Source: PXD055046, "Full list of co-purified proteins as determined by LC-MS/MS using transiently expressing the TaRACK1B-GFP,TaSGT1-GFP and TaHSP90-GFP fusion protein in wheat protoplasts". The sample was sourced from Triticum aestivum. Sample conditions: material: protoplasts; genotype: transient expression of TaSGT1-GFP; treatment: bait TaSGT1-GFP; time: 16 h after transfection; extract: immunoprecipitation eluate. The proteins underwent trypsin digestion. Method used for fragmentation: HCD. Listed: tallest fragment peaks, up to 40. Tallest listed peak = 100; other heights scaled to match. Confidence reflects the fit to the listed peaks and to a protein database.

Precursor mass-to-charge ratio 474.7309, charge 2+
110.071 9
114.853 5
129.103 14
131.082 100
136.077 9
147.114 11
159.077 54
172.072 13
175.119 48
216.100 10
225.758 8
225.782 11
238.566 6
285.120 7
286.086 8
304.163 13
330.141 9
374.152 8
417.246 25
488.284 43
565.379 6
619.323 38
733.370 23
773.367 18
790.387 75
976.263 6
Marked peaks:
175.119 → y1+ +R
304.163 → y2+ +E
417.246 → y3+ +I
488.284 → y4+ +A
619.323 → y5+ +M
733.370 → y6+ +N
790.387 → y7+ +G
159.077 → b2+ +SA
216.100 → b3+ +G
330.141 → b4+ +N
773.367 → y7-NH3+
131.082 → a2+
172.072 → GN internal
374.152 → AGNM internal
First choice: SAGNMAIER (prob. 0.99)
Elemental formula: C37H65N13O14S
Calculated monoisotopic mass: 947.4495 Da
Error: -2.3 ppm
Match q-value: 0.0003
Residues whose order the peaks leave open: S1-A2